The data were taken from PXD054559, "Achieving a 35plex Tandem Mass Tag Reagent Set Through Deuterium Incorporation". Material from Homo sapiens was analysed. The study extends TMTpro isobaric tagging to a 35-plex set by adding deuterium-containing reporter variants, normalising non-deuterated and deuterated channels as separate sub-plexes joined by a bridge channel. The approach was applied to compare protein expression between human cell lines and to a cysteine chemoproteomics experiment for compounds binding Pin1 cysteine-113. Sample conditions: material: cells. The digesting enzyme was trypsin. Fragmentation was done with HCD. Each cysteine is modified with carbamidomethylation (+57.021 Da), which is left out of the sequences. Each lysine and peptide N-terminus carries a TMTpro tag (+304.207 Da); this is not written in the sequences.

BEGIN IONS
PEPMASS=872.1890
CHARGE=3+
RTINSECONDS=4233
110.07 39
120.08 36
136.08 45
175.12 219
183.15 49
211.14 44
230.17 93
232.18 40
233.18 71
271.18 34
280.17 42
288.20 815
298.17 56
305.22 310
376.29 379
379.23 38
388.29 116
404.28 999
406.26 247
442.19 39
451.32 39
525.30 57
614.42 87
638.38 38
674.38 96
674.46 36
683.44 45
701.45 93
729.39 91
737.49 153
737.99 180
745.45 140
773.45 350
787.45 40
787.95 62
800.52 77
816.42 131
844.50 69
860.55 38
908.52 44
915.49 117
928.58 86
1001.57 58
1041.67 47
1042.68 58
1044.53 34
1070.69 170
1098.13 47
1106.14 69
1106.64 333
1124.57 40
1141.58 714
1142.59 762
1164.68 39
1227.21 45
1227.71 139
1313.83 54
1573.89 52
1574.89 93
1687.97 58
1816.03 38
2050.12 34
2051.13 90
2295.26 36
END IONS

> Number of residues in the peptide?
18 residues long.

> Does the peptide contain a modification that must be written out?
None.

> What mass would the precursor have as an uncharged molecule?
M = (m/z − 1.00728) × 3 = 2613.545 Da.

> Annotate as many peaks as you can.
{"y1": 175.12, "y2": 288.20, "y6": 729.39, "y7": 816.42, "y8": 915.49, "y9": 1044.53, "y10": 1141.58, "y11": 1573.89, "y11(2+)": 787.45, "y17(2+)": 1106.14, "b1": 404.28, "b3": 614.42, "b4": 701.45, "b5": 800.52, "b6": 928.58, "b7": 1041.67, "b8(2+)": 737.49, "y2-17": 271.18, "y10-17": 1124.57, "b4-18": 683.44, "a1": 376.29, "int(PL-28)": 183.15, "int(PL)": 211.14, "int(PLS-18)": 280.17, "int(PLS)": 298.17, "int(PTQD)": 442.19, "int(PLSVQ)": 525.30, "int(PLSVQL)": 638.38, "int(QLK)": 674.46, "cleaved tag": 305.22, "b8(2+) iso1": 737.99, "y11(2+) iso1": 787.95, "y10 iso1": 1142.59, "y11 iso1": 1574.89}

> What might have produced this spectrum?
VPLSVQLKPEVSPTQDIR
Probability correct: 99%
Close rivals: nothing close

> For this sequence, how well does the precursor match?
With a calculated m/z of 872.1856, the error comes to +3.9 ppm.

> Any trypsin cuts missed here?
The peptide contains none.

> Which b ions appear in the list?
b1, b3, b4, b5, b6, b7 and b8.

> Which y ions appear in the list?
y1, y2, y6, y7, y8, y9, y10, y11 and y17.